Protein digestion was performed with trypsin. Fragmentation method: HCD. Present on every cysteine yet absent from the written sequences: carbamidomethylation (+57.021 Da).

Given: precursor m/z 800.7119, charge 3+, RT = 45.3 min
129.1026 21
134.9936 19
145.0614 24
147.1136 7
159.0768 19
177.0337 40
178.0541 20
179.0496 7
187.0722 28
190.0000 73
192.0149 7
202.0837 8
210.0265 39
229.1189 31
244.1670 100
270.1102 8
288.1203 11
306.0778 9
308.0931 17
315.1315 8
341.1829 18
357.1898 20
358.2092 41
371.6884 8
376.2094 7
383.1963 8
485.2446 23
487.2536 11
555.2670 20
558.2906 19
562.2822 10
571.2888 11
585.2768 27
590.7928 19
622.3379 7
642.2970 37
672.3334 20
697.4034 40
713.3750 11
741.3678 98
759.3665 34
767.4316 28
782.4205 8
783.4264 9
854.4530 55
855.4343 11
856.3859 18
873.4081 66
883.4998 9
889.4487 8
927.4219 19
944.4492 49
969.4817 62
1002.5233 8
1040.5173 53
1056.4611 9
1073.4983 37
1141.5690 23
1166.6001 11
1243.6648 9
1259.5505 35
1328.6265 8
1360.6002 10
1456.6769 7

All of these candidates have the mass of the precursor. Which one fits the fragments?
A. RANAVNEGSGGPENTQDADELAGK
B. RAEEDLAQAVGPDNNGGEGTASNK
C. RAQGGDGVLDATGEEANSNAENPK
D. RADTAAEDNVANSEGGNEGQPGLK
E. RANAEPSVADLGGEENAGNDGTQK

It is C, RAQGGDGVLDATGEEANSNAENPK. b and y ions matched to peaks: 1 for A, 2 for B, 22 for C, 2 for D and 1 for E.

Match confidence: very strong
Peaks accounted for: y1 (147.1136), y2 (244.1670), y3 (358.2092), y4 (487.2536), y5 (558.2906), y6 (672.3334), y7 (759.3665), y8 (873.4081), y9 (944.4492), y10 (1073.4983), y12 (1259.5505), y13 (1360.6002), b6 (585.2768), b7 (642.2970), b8 (741.3678), b9 (854.4530), b10 (969.4817), b10 2+ (485.2446), b11 (1040.5173), b12 (1141.5690), b12 2+ (571.2888), b15 (1456.6769), y1-H2O (129.1026), y3-NH3 (341.1829), y8-NH3 (856.3859), y9-NH3 (927.4219), y10-NH3 (1056.4611), b12-H2O 2+ (562.2822), b13-H2O 2+ (590.7928), a8 (713.3750), TG internal (159.0768), DA internal (187.0722), NS internal (202.0837), LD internal (229.1189), DAT-H2O internal (270.1102), DAT internal (288.1203), EAN internal (315.1315)